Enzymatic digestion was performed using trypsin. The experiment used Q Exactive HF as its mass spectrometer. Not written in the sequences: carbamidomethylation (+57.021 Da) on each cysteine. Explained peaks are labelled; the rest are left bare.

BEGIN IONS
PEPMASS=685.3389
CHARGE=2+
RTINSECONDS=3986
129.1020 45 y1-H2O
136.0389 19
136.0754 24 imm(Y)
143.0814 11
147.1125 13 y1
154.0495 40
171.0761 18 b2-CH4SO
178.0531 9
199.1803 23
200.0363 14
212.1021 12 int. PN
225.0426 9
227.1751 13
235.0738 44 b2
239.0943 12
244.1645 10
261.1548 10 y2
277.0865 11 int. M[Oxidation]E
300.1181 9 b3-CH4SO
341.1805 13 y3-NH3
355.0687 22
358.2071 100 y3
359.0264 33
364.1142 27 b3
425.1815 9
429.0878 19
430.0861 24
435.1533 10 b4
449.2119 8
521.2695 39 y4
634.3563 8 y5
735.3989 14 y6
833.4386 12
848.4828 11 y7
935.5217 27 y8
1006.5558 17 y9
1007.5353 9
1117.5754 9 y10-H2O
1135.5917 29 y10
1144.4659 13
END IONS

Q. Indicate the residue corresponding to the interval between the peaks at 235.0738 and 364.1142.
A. Peak-to-peak difference 129.0404; matches glutamate (E), residue mass 129.0426.

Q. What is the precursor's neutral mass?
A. Applying (m/z − 1.00728) × 2 yields 1368.663 Da.

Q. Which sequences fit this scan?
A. SM[Oxidation]EASLTLYPNK, very strong, 99%

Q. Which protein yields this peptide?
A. Isoleucine--tRNA ligase (ileS, A0ABM5LW45), residues 825 to 836.

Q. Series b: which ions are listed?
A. b2, b3 and b4.

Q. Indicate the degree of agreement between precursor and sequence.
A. Theory gives m/z 685.3370; the error is then +2.7 ppm.